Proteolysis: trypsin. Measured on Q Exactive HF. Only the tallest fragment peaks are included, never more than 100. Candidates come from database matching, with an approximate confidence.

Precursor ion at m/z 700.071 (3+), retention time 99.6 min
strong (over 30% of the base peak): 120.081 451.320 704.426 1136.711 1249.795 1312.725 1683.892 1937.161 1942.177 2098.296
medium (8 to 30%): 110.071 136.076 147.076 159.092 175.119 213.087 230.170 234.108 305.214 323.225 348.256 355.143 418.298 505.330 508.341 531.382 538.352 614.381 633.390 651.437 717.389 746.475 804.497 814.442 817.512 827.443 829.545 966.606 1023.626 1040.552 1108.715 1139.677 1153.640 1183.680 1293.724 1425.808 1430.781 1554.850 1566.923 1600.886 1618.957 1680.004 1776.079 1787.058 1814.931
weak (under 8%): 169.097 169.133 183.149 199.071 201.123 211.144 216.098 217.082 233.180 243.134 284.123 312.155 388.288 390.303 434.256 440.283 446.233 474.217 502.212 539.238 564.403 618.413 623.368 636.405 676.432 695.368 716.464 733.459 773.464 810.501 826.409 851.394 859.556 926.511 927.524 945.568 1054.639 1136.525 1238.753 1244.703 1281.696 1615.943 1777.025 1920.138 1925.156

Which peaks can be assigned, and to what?
175.119 y1, 827.443 y6, 926.511 y7, 1040.552 y8, 1153.640 y9, 1281.696 y10, 418.298 b1, 633.390 b4, 704.426 b5, 817.512 b6, 945.568 b7, 390.303 a1, 676.432 a5, 120.081 immonium F, 136.076 immonium Y, 305.214 whole tag

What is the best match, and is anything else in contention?
1) [TMTpro]-IGGTAIQLNVFQYLTR (prob. 99%)